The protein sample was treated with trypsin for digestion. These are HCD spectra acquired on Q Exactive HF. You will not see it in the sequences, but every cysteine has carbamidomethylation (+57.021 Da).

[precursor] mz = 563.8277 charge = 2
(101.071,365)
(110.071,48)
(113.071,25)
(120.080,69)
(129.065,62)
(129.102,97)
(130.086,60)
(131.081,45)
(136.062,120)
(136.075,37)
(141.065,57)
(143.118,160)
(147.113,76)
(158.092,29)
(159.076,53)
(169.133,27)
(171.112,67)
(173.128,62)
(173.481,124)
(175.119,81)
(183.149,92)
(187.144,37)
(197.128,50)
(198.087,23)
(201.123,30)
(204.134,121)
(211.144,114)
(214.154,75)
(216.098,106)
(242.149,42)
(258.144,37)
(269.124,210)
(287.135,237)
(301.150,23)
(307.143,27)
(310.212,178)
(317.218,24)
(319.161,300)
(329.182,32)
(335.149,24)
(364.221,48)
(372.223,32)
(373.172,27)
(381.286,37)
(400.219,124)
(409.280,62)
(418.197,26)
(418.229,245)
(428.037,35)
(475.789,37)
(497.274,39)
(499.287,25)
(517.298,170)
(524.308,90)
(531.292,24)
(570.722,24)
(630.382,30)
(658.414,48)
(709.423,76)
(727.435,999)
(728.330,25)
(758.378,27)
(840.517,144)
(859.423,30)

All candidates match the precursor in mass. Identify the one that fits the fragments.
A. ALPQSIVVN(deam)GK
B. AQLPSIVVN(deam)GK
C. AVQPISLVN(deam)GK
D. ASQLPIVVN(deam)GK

Select D (ASQLPIVVN(deam)GK).

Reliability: 0.99
Annotation:
101.071: immonium Q
129.102: y1-H2O
130.086: y1-NH3
131.081: a2
141.065: b2-H2O
147.113: y1
159.076: b2
183.149: internal-LP-CO
198.087: internal-SQ-H2O
204.134: y2
211.144: internal-LP
214.154: internal-QL-CO
216.098: internal-SQ
242.149: internal-QL
269.124: b3-H2O
287.135: b3
301.150: y3-H2O
310.212: internal-PIV
319.161: y3
329.182: internal-SQL
364.221: y7^2+
372.223: a4
400.219: b4
409.280: internal-PIVV
418.229: y4
497.274: b5
517.298: y5
524.308: internal-PIVVN(deam)
630.382: y6
709.423: b7
727.435: y7
840.517: y8